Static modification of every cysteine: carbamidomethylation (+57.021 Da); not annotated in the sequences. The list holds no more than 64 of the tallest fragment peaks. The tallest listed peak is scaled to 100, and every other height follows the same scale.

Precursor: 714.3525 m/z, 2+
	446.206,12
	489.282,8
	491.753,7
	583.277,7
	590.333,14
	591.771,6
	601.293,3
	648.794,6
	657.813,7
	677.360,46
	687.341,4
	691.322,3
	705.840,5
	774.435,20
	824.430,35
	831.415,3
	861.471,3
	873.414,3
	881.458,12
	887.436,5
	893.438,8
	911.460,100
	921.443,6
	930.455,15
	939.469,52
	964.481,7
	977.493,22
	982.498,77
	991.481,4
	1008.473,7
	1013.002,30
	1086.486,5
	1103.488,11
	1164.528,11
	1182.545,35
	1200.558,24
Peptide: LNW(+31.99)ASFSTGEKR
Estimated confidence: low, 45%
Other possibilities: INW(+31.99)ASFSTGEKR [low, 45%]
I/L variants: identical fragment masses.
Ion assignments, assuming the first: 446.21: b3, 489.28: y4, 491.75: y9^2+, 590.33: y5, 657.81: y11^2+, 677.36: y6, 705.84: precursor-17^2+, 824.43: y7, 911.46: y8, 964.48: y9-18, 982.50: y9, 1182.55: y10-18, 1200.56: y10

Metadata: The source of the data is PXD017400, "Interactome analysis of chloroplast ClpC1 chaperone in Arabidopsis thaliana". Organism: Arabidopsis thaliana. Recorded for this sample: material: rosette leaf, StrepTactin affinity eluate. Enzymatic digestion was performed using trypsin. Spectra were acquired on Q Exactive.